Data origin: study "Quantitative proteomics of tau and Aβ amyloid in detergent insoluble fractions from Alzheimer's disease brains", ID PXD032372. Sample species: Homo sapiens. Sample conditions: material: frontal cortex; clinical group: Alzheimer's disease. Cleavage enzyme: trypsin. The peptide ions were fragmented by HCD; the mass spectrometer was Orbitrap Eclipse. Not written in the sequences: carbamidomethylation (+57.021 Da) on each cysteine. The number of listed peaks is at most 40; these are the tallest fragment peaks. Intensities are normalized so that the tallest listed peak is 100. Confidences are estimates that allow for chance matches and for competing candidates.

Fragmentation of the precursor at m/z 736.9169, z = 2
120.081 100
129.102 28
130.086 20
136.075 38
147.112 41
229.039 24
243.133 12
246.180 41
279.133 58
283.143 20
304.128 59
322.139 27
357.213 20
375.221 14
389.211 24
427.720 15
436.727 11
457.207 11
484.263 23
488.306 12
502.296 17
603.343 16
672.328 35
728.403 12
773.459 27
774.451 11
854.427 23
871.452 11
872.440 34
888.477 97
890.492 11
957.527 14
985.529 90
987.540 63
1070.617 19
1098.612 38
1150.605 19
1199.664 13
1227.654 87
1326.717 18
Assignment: RDLATDLSLIEVK
Confidence: firm, 99%
Modified residues: none
Formula: C64H113N17O22
Theoretical neutral mass: 1471.8246 Da
Explained intensity: 49%
Cleavages seen: 6 of 12
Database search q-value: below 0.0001
Species: Homo sapiens
Interpreted peaks:
* 985.529 = b9
* 1227.654 = b11
* 147.112 = y1
* 246.180 = y2
* 1098.612 = b10
* 672.328 = b6
* 872.440 = b8
* 129.102 = y1-H2O
* 484.263 = b9-H2O++
* 854.427 = b8-H2O
* 357.213 = y3-H2O
* 130.086 = y1-NH3
* 1070.617 = y10-H2O
* 1326.717 = b12
* 427.720 = b8-H2O++
* 375.221 = y3
* 957.527 = a9
* 1199.664 = a11
* 728.403 = precursor-NH3++
* 488.306 = y4
* 243.133 = int IE
* 436.727 = b8++